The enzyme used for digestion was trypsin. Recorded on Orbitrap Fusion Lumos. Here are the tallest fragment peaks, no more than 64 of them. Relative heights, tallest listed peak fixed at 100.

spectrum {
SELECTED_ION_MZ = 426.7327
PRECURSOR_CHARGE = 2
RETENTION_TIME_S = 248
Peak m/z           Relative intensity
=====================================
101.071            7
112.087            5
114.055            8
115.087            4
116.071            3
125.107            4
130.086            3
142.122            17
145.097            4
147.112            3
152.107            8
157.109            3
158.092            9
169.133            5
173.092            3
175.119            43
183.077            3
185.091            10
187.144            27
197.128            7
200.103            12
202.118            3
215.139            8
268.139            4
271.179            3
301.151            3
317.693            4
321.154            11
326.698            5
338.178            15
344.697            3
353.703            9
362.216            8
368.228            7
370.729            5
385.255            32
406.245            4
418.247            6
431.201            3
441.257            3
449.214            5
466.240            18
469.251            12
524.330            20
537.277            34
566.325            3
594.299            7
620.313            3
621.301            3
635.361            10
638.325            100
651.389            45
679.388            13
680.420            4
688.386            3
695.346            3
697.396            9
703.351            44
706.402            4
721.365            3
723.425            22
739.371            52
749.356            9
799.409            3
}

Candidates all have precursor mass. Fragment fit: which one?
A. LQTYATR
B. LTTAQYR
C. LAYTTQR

B fits best.

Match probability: 0.99
Peak annotations: {"101.071": "Q immonium", "112.087": "R-17 immonium", "145.097": "internal TA-28", "157.109": "y1-18", "158.092": "y1-17", "173.092": "internal TA", "175.119": "y1", "187.144": "a2", "197.128": "b2-18", "200.103": "internal AQ", "215.139": "b2", "301.151": "internal TAQ", "321.154": "y2-17", "338.178": "y2", "449.214": "y3-17", "466.240": "y3", "537.277": "y4", "620.313": "y5-18", "621.301": "y5-17", "638.325": "y5", "721.365": "y6-18", "739.371": "y6"}